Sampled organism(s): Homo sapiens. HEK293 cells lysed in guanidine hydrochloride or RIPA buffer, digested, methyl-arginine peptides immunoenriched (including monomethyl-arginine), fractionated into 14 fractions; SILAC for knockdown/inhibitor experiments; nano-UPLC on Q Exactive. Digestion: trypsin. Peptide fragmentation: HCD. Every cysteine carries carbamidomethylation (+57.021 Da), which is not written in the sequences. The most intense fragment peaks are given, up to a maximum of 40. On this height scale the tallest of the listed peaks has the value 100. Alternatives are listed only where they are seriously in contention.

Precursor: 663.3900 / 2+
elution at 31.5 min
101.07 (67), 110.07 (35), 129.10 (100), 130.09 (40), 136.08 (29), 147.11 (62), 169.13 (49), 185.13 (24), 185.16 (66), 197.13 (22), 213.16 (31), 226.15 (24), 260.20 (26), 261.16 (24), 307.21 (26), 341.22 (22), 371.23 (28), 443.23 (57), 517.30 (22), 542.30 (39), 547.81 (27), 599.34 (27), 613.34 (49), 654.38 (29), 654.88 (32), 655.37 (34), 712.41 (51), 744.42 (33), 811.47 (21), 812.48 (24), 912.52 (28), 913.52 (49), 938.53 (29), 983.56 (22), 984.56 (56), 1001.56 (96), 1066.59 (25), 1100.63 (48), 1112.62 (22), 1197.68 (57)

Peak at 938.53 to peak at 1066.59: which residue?
The two peaks differ by 128.06; this matches glutamine (Q), residue mass 128.06.

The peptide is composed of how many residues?
Residue count: 12.

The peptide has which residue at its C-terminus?
K = lysine.

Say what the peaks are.
147.11  y1 +K
260.20  y2 +L
517.30  y4 +EQ
744.42  y6 +NI
1001.56  y9 +GSL
1100.63  y10 +V
1197.68  y11 +P
599.34  y11²⁺
226.15  b2 +KP
938.53  b9
1066.59  b10 +Q
129.10  y1-H2O
130.09  y1-NH3
371.23  y3-NH3
542.30  y10-NH3²⁺
307.21  b3-H2O
654.38  precursor-H2O²⁺
654.88  precursor-NH3²⁺
169.13  internal PV-CO
197.13  internal PV
341.22  internal LNI
101.07  imm Q

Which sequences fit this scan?
KPVGSLNIEQLK - secure, 99%

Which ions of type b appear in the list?
b2, b9 and b10.